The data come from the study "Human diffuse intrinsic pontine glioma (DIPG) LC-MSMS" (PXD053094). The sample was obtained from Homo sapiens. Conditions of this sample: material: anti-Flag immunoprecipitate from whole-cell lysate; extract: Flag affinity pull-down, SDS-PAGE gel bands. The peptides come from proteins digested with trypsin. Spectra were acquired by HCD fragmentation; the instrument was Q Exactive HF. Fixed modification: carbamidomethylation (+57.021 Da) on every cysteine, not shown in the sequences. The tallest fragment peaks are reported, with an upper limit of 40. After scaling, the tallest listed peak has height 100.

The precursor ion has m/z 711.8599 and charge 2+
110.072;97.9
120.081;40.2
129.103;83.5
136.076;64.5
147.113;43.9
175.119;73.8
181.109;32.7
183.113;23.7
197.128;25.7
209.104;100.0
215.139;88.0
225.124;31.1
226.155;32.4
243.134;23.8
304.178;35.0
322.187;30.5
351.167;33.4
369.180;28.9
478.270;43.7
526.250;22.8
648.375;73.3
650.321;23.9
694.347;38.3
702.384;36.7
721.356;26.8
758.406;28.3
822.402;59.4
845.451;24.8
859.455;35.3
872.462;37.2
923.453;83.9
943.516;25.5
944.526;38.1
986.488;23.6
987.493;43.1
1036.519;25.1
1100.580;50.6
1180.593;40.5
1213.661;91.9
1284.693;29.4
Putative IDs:
- ELGSLTTANLM[Oxidation]EK: 0.99
Mods: oxidation on M11; Molecular formula: C59H103N15O23S; Precursor mass error: -1.4 ppm; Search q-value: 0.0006; Taxon: Homo sapiens; Observed mass: 1421.705 Da; Order taken from the database: E1-L2, G3-L5, N9-E12
Labelled peaks: y_1 at 147.113, y_5 at 650.321, y_6 at 721.356, y_7 at 822.402, y_8 at 923.453, y_11 at 1180.593, b_2 at 243.134, y_1-H2O at 129.103, y_7-CH4SO at 758.406, y_8-CH4SO at 859.455, b_2-H2O at 225.124, b_4-H2O at 369.180, a_2 at 215.139